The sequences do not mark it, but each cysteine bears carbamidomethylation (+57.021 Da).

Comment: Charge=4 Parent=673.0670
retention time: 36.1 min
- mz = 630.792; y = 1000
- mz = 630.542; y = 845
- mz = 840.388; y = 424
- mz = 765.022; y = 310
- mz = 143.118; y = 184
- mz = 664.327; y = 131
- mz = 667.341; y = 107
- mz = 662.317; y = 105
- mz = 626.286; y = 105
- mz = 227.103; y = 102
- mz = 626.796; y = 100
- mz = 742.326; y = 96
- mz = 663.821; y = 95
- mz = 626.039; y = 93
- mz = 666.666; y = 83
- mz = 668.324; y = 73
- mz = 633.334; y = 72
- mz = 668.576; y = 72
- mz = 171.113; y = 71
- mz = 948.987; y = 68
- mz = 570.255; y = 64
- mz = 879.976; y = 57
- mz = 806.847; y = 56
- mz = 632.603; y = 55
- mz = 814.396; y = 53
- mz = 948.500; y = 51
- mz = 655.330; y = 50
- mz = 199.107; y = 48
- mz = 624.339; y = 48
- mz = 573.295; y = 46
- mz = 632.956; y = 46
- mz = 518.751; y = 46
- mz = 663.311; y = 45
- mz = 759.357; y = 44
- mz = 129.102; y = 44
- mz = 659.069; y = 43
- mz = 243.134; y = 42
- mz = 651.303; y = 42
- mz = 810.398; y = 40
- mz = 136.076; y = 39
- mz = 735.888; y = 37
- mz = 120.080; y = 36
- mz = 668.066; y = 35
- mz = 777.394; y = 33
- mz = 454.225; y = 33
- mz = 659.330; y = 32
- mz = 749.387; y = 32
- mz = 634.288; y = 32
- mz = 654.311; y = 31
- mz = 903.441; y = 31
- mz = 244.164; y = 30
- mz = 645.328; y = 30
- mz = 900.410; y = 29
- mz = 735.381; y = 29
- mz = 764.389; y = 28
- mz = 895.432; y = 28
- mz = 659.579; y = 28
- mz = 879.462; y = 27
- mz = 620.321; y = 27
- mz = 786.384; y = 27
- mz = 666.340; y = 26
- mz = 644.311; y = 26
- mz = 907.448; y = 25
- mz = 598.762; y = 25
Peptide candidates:
1. AVPEPKATPGEECAICFYHAANTR [90%]
PTMs: only the fixed ones
Chemical formula: C116H177N33O37S2
Backbone bonds with an ion: 9 of 23
Order taken from the database: A1-V2, P3-E4, P5-T8, P9-G10, C16-R24
Ions assigned: y9++ at 570.255, y10++ at 626.796, y11++ at 662.317, y12++ at 742.326, y13++ at 806.847, y16+++ at 632.603, y20+++ at 765.022, y22+++ at 840.388, y22++++ at 630.542, b2 at 171.113, b10 at 948.500, y7-H2O at 814.396, a2 at 143.118, prec-H2O++++ at 668.576, immonium F at 120.080, immonium Y at 136.076, y22++++ isotope at 630.792

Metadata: Experimental condition: run type: standard. The spectra were recorded with HCD fragmentation. No biological sample was used; the peptides were synthesised.